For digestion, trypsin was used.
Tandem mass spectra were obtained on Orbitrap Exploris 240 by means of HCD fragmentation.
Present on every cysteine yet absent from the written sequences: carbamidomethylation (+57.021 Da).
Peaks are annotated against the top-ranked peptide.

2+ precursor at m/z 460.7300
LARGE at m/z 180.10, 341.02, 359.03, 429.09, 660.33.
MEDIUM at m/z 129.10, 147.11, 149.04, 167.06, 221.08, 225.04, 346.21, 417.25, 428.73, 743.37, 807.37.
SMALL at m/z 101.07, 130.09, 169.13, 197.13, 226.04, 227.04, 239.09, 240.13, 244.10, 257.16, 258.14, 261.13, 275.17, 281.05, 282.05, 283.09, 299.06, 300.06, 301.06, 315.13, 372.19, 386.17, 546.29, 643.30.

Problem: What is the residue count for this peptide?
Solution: It contains 8 residues.

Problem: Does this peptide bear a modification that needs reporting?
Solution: Yes (oxidation on M2).

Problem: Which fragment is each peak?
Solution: 147.11 (y1); 275.17 (y2); 346.21 (y3); 417.25 (y4); 546.29 (y5); 660.33 (y6); 807.37 (y7); 261.13 (b2); 129.10 (y1-18); 130.09 (y1-17); 257.16 (y2-18); 258.14 (y2-17); 643.30 (y6-17); 743.37 (y7-64); 197.13 (b2-64); 428.73 (p-64^2); 315.13 (internal-NEA); 386.17 (internal-NEAA); 101.07 (immonium Q)

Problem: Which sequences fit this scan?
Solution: LM(+15.99)NEAAQK
Probability correct: 99%

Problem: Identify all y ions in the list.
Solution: y1, y2, y3, y4, y5, y6 and y7.

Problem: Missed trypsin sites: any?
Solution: Zero missed sites.

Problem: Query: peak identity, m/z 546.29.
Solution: For m/z 546.29, the assignment is y5: the last 5 residues (EAAQK), charge 1+.

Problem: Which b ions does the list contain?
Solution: b2.